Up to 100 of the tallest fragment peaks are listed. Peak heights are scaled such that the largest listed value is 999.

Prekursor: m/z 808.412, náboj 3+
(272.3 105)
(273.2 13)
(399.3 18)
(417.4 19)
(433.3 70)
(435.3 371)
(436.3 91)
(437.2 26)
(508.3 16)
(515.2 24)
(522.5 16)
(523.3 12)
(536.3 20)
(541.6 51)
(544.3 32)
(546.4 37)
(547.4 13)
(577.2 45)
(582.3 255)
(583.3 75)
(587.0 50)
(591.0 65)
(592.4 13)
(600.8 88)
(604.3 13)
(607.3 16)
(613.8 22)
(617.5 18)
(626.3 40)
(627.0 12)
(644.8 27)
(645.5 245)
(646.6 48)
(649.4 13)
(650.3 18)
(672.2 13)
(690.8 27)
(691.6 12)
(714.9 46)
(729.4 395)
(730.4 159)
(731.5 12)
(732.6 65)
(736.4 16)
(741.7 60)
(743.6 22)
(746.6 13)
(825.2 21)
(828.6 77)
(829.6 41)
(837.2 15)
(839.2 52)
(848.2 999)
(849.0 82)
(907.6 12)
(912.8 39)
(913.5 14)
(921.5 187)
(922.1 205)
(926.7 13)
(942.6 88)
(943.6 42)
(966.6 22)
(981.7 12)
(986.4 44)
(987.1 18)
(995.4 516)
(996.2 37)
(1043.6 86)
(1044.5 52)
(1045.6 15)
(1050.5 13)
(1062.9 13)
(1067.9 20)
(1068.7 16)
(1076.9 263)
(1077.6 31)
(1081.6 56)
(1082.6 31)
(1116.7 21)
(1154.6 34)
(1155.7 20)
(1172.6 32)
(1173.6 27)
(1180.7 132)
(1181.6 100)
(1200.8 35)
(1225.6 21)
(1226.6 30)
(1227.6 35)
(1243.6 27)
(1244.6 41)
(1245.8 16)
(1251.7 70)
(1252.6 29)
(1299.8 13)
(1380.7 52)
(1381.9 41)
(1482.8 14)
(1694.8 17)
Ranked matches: {"[iTRAQ8plex]-QLVSSM[Oxidation]DVAETNVFFYPR": "firm, 99%"}
Intensity explained: 75% | Bond coverage: 14 of 17 | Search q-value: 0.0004
Interpreted peaks: y2 = 272.3; b1 = 433.3; y3 = 435.3; y3 isotope = 436.3; b2 = 546.4; b2 isotope = 547.4; y4 = 582.3; y4 isotope = 583.3; y9^2+ = 587.0; b9^2+ = 626.3; b3 = 645.5; b3 isotope = 646.6; y5 = 729.4; y5 isotope = 730.4; b11^2+ = 741.7; y6 = 828.6; y6 isotope = 829.6; b13-H2O^2+ = 839.2; b13^2+ = 848.2; b14^2+ = 921.5; y7 = 942.6; y7 isotope = 943.6; b6 = 966.6; b15^2+ = 995.4; y8 = 1043.6; y8 isotope = 1044.5; b16^2+ = 1076.9; b7 = 1081.6; b7 isotope = 1082.6; y9-H2O = 1154.6; y9-H2O isotope = 1155.7; y9 = 1172.6; y9 isotope = 1173.6; b8 = 1180.7; b8 isotope = 1181.6; y10 = 1243.6; b9 = 1251.7; b9 isotope = 1252.6; b10 = 1380.7

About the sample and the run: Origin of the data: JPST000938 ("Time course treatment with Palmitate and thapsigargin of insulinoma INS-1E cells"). Sample organism: Rattus rattus. Experimental condition: material: INS-1E insulinoma cells; strain: INS-1E. Protease: trypsin. The instrument was LTQ Orbitrap Velos, and the fragmentation method was CID. Fragment tolerance: 0.5 m/z.